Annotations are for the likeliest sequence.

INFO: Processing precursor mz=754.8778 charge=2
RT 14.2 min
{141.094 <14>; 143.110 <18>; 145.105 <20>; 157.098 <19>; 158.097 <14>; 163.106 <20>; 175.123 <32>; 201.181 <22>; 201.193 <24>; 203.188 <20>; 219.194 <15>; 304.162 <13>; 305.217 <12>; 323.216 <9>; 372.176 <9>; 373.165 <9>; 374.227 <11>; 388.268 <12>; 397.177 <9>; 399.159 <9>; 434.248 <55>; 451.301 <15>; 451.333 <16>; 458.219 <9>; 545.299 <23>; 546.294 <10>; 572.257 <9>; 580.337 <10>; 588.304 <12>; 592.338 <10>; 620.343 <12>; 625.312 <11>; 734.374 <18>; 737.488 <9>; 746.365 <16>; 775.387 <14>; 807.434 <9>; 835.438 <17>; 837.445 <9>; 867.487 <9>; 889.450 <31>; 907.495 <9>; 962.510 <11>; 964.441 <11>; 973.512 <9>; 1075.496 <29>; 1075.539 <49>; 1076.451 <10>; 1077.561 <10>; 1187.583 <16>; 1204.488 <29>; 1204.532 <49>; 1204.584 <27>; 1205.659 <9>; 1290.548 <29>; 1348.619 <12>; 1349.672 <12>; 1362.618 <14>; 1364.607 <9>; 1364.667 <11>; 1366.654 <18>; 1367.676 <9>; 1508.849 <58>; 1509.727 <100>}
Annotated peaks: {"y2 +ER": 304.162, "y4 +LQ": 545.299, "y6 +TE": 775.387, "y7 +N": 889.450, "y8 +W": 1075.496, "b1 +[iTRAQ8plex]-E": 434.248, "b2 +W": 620.343, "b3 +N": 734.374, "b4 +T": 835.438, "b6 +EL": 1077.561, "b7-H2O": 1187.583, "a2": 592.338, "a4": 807.434, "precursor-NH3(2+)": 746.365}
Ranking: {"[iTRAQ8plex]-EWNTELQER": 0.99}
Modifications: an iTRAQ 8-plex tag on the N-terminus
Elemental formula: C58[13C]7H101N18[15N]O22
Precursor neutral mass: 1507.741 Da
Order taken from the database: E8-R9

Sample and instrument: The biological material was derived from Arachis hypogaea. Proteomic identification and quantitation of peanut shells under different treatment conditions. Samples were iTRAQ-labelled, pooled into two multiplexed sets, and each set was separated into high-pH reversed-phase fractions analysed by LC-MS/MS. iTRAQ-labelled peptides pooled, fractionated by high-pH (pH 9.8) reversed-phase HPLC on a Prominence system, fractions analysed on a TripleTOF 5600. Experimental condition: run type: fraction series; material: shell; extract: high-pH reversed-phase peptide fraction; itraq channels: mixed treatment conditions. Protease used: trypsin. Acquisition was done on TripleTOF 5600.